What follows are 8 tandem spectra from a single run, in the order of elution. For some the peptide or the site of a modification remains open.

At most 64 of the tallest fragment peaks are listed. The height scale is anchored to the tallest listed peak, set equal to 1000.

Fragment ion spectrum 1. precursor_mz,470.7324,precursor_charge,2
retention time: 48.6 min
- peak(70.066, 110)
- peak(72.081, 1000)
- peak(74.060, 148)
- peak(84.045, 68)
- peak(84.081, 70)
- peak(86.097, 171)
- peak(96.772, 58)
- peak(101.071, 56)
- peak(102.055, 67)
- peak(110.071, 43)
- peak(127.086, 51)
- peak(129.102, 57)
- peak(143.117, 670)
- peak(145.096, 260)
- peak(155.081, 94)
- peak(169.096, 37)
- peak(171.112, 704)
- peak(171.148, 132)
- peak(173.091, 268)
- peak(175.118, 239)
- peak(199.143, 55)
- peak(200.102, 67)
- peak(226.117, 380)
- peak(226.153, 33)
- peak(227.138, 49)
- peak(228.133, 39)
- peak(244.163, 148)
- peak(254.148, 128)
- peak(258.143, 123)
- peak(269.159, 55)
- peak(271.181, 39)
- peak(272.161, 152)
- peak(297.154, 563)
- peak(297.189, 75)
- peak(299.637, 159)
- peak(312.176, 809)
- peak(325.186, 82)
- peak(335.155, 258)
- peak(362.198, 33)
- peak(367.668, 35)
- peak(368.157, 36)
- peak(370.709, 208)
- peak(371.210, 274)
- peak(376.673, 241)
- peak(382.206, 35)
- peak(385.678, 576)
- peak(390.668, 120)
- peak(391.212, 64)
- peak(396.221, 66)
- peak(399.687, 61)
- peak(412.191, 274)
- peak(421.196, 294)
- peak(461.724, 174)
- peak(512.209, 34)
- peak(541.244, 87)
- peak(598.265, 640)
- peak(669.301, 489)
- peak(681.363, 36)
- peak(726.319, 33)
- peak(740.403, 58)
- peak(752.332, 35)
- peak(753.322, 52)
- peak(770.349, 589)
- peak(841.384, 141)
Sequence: VATAGNDHR
Probability correct: 99%
Calculated mass: 939.4522 Da
Ion assignments: {"Imm-V": 72.08, "Imm-T": 74.06, "Imm-H": 110.07, "a2": 143.12, "int AT-CO": 145.10, "int AT-H2O": 155.08, "b2": 171.11, "int AT": 173.09, "y1": 175.12, "a3": 244.16, "b3-H2O": 254.15, "b3": 272.16, "y5^2+": 299.64, "y2": 312.18, "b4-H2O": 325.19, "y6^2+": 335.16, "y7-H2O^2+": 376.67, "b5-H2O": 382.21, "y7^2+": 385.68, "y8-H2O^2+": 412.19, "y8^2+": 421.20, "p-H2O^2+": 461.72, "y4": 541.24, "y5": 598.27, "y6": 669.30, "y7-H2O": 752.33, "y7-NH3": 753.32, "y7": 770.35, "y8": 841.38}

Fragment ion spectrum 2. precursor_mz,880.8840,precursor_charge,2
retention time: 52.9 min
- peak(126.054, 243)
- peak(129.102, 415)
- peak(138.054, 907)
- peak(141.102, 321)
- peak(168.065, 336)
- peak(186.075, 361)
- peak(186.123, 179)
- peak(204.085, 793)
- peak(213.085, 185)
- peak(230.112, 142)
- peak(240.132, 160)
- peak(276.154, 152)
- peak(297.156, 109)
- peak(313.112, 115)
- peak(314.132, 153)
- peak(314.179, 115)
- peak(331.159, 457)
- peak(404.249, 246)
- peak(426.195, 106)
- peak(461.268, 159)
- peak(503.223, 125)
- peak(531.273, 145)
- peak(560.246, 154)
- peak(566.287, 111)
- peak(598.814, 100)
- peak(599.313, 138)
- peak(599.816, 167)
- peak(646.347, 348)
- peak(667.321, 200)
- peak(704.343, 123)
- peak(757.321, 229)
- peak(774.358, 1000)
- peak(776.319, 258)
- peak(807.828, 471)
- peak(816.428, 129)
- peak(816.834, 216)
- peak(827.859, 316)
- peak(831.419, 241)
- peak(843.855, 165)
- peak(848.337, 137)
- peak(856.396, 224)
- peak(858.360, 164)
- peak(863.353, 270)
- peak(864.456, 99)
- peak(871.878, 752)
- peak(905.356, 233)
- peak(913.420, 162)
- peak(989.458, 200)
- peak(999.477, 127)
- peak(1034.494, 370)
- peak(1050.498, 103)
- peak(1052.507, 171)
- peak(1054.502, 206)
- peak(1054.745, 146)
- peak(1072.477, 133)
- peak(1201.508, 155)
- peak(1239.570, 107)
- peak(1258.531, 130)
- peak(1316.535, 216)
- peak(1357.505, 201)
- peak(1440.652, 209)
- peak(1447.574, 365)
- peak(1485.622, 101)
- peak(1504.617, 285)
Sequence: K[+57.0215]QMDETDSSYDKEK
Probability correct: 50%
Close rivals: something unlisted (50%)
Ion assignments: {"y1-H2O": 129.10, "y2": 276.15, "b2-NH3": 297.16, "b2": 314.18, "y3": 404.25, "b4": 560.25, "b13^2+": 807.83, "y7": 856.40, "p-H2O^2+": 871.88, "b7": 905.36, "y9": 1072.48, "y10": 1201.51, "y11": 1316.54, "b11": 1357.51, "y12": 1447.57, "b12": 1485.62}

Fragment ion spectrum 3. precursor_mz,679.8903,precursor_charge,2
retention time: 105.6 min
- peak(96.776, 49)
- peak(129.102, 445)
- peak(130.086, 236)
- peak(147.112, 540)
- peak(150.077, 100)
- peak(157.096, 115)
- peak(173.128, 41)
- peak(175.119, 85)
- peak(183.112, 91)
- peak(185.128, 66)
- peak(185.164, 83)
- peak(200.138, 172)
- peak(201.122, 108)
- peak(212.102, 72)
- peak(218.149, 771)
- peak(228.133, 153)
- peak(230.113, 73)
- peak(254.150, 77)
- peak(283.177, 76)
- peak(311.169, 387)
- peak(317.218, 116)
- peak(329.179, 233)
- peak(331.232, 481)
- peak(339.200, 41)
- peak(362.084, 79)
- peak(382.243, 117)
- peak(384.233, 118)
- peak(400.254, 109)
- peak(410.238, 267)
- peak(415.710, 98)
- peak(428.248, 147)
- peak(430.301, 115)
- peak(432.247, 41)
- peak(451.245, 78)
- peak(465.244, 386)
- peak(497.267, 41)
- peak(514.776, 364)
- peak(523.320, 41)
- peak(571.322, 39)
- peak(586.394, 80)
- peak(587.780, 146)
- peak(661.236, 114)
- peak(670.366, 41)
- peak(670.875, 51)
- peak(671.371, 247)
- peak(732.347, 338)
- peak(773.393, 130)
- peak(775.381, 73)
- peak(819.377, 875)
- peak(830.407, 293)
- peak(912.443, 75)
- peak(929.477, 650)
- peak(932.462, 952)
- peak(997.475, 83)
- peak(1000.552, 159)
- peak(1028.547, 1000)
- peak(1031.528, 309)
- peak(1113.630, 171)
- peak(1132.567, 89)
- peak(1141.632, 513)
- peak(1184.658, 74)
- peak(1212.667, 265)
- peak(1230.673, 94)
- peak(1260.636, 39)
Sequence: RVQPYEGVVIAK
Probability correct: 99%
Calculated mass: 1357.7718 Da
Ion assignments: {"y1-H2O": 129.10, "y1-NH3": 130.09, "y1": 147.11, "int GV": 157.10, "int IA": 185.13, "y2-H2O": 200.14, "y2-NH3": 201.12, "y2": 218.15, "int VQ": 228.13, "y3": 331.23, "b3": 384.23, "b7^2+": 415.71, "y4": 430.30, "b8^2+": 465.24, "b9^2+": 514.78, "b10^2+": 571.32, "y6": 586.39, "p-NH3^2+": 671.37, "b6": 773.39, "b7": 830.41, "b8": 929.48, "a9": 1000.55, "b9": 1028.55, "a10": 1113.63, "b10": 1141.63, "y11-H2O": 1184.66, "b11": 1212.67}

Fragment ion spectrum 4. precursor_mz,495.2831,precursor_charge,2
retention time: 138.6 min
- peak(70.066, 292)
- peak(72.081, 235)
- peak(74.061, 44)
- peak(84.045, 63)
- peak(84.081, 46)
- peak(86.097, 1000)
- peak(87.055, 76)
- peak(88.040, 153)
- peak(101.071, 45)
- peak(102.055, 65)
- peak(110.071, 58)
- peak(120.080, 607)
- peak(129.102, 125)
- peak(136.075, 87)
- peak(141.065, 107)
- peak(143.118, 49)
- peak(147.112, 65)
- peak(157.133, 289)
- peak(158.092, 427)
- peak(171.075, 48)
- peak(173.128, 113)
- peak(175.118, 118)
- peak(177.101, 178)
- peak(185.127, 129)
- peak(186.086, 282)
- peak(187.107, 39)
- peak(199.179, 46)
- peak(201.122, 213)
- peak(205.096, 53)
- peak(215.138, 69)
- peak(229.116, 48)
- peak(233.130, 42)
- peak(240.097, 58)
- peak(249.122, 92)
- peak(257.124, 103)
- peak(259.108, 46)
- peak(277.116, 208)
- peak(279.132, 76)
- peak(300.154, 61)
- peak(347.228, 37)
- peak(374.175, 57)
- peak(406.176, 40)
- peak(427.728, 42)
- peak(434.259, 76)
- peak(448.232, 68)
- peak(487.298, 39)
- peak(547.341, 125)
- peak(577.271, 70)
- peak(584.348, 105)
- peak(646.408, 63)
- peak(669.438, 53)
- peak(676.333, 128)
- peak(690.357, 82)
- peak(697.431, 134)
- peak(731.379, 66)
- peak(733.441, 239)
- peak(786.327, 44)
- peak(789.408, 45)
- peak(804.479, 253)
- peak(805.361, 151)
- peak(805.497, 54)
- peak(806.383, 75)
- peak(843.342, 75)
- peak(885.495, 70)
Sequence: NAASVLSSLK
Probability correct: 99%
Calculated mass: 988.5553 Da
Ion assignments: {"Imm-V": 72.08, "Imm-K-NH3": 84.08, "Imm-L/I": 86.10, "a1": 87.06, "y1-H2O": 129.10, "y1": 147.11, "a2": 158.09, "b2": 186.09, "b3-NH3": 240.10, "b3": 257.12, "y3": 347.23, "y4": 434.26, "y5": 547.34, "y6": 646.41, "y7": 733.44, "y8": 804.48}

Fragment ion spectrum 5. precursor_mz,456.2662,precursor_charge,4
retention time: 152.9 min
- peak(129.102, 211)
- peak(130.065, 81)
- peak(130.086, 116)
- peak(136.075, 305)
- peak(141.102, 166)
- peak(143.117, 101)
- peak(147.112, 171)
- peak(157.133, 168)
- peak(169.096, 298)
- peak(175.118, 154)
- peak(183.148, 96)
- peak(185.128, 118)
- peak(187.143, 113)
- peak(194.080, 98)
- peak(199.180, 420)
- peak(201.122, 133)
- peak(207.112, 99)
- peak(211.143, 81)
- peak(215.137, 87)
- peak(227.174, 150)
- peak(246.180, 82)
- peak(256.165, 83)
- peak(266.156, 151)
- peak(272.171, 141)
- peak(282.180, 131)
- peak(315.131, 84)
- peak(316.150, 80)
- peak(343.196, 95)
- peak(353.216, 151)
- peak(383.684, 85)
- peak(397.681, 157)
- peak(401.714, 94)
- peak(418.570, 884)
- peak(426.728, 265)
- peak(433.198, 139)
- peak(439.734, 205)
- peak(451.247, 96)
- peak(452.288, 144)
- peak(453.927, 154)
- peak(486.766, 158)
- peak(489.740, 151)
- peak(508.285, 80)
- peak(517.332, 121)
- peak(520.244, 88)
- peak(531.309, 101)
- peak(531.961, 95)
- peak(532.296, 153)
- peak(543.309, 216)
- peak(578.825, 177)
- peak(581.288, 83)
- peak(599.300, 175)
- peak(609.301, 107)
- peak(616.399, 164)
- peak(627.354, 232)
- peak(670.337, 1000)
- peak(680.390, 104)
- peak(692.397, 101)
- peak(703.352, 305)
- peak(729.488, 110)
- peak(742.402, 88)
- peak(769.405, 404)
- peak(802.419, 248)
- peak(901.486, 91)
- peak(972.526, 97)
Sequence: LIAYHEVGHALVGTLVK selected as M+2
Probability correct: 65%
Close rivals: LIAYHEVGHAIVGTLVK selected as M+2 (35%)
I/L variants: identical fragment masses.
Ion assignments, assuming the first: {"y1-H2O": 129.10, "y1-NH3": 130.09, "Imm-Y": 136.08, "y1": 147.11, "a2": 199.18, "b2": 227.17, "y2": 246.18, "y13^3+": 453.93, "y14^3+": 508.29, "y5": 517.33, "y15^3+": 531.96, "y15^3+ M+1": 532.30, "y6": 616.40, "y13^2+": 680.39, "y7": 729.49}

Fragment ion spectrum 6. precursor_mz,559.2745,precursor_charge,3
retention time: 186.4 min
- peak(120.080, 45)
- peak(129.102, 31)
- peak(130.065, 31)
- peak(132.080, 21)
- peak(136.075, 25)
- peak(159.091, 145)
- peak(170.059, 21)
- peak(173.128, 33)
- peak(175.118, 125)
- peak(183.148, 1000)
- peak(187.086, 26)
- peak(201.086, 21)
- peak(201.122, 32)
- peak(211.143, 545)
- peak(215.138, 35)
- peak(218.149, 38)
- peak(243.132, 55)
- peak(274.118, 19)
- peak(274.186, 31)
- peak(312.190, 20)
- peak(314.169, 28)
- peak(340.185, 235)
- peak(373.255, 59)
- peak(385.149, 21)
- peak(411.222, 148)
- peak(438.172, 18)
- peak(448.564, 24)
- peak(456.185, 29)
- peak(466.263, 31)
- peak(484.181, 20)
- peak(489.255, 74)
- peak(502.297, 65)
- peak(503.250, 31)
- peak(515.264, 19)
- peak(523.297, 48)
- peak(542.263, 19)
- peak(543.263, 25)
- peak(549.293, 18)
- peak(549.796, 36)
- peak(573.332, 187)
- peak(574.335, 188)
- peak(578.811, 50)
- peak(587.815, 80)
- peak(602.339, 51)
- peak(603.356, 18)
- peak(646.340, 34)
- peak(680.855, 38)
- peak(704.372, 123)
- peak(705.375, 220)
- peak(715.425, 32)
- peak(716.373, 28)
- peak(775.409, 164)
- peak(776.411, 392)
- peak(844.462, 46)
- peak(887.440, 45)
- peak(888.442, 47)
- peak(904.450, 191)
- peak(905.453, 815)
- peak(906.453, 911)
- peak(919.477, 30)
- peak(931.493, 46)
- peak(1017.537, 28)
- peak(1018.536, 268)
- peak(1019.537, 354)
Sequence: EDAWETLK[+57.0215]GELEAK
Probability correct: 35%
Close rivals: something unlisted (65%)
Ion assignments: {"y1-H2O": 129.10, "Imm-W": 159.09, "y2-NH3": 201.12, "y2": 218.15, "b4-H2O": 484.18, "y9^2+": 523.30, "y10-H2O^2+": 578.81, "y10^2+": 587.82, "y6": 646.34, "y11^2+": 680.86, "y12^2+": 716.37}

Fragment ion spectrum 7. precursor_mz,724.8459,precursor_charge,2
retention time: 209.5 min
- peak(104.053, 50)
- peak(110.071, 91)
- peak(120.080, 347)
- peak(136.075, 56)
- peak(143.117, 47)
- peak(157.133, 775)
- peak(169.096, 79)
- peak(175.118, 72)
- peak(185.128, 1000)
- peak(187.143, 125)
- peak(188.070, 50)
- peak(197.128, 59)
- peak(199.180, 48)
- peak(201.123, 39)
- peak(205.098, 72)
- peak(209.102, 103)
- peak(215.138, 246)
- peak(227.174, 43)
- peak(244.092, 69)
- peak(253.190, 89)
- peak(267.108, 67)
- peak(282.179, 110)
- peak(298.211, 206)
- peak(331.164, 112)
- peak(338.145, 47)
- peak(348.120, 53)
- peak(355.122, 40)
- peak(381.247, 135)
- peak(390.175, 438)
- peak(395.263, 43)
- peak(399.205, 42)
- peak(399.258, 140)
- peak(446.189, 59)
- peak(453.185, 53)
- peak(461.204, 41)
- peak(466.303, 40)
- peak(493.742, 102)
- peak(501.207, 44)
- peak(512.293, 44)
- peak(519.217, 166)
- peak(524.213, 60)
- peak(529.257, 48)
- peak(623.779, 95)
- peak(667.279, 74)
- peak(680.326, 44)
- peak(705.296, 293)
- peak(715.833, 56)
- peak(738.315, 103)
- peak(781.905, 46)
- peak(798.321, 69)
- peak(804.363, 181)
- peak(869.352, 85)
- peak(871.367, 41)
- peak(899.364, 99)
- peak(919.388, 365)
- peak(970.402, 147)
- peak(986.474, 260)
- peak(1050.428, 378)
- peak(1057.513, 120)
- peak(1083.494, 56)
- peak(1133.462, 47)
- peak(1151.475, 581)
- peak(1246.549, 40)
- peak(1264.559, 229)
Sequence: ALLTMDVWEHAY
Probability correct: 99%
Calculated mass: 1447.6806 Da
Ion assignments: {"Imm-M": 104.05, "Imm-H": 110.07, "Imm-Y": 136.08, "a2": 157.13, "b2": 185.13, "int LT-CO": 187.14, "int LT-H2O": 197.13, "int LL-CO": 199.18, "int HA": 209.10, "int LT": 215.14, "int LL": 227.17, "int EH": 267.11, "b3": 298.21, "int EHA": 338.15, "int TMD": 348.12, "b4-H2O": 381.25, "y3": 390.18, "b4": 399.26, "int WEH": 453.19, "int LTMD": 461.20, "y4-H2O": 501.21, "b5-H2O": 512.29, "y4": 519.22, "y10-H2O^2+": 623.78, "y11-H2O^2+": 680.33, "y5": 705.30, "p-H2O^2+": 715.83, "y6": 804.36, "y7": 919.39, "y8": 1050.43, "y9-H2O": 1133.46, "y9": 1151.48, "y10-H2O": 1246.55, "y10": 1264.56}

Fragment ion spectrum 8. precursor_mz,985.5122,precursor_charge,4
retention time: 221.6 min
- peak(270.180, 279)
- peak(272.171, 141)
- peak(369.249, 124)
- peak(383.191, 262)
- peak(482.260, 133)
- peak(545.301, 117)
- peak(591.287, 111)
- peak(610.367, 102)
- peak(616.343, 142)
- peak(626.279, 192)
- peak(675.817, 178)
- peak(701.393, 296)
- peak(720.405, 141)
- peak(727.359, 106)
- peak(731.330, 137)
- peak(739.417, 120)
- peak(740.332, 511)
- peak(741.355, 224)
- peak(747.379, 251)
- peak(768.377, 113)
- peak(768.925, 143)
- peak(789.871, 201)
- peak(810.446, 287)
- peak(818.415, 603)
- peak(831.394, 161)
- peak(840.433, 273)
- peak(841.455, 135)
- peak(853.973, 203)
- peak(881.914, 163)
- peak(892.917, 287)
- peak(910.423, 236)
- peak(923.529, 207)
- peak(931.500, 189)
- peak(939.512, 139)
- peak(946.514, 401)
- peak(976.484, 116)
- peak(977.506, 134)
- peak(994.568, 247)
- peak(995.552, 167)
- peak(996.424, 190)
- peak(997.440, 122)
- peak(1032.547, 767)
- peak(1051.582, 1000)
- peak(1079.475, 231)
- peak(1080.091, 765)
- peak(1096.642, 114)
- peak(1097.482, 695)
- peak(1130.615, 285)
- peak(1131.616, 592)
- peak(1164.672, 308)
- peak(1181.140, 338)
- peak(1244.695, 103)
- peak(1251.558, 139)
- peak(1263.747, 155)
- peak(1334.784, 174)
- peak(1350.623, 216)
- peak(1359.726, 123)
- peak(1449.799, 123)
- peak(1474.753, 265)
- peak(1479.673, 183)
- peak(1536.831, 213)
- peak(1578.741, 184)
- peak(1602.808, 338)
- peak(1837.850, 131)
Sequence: TPGHPETFETPGVEVTTGPLGQGISN[+0.9840]AVGLAIAEAHLAAK
Probability correct: 90%
Calculated mass: 3938.0062 Da
Ion assignments: {"int VGL": 270.18, "int LAIA": 369.25, "int PGVE": 383.19, "int PGVEV": 482.26, "y6": 610.37, "b12^2+": 626.28, "b13^2+": 675.82, "y22^3+": 701.39, "y23^3+": 720.41, "b14-H2O^2+": 731.33, "y7": 739.42, "b14^2+": 740.33, "y16^2+": 768.93, "b15^2+": 789.87, "y8": 810.45, "b16-H2O^2+": 831.39, "y18^2+": 853.97, "b17-H2O^2+": 881.91, "b18-H2O^2+": 910.42, "y9": 923.53, "y20^2+": 946.51, "y10": 994.57, "b9": 996.42, "y22^2+": 1051.58, "b10-H2O": 1079.48, "y23^2+": 1080.09, "b10": 1097.48, "y24^2+": 1130.62, "y12": 1164.67, "y25^2+": 1181.14, "b12": 1251.56, "y13": 1263.75, "y14": 1334.78, "b13": 1350.62, "y15": 1449.80, "b14": 1479.67, "y16": 1536.83, "b15": 1578.74, "b18": 1837.85}

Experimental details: The protease here was trypsin. Fragmentation: HCD; instrument: Q Exactive.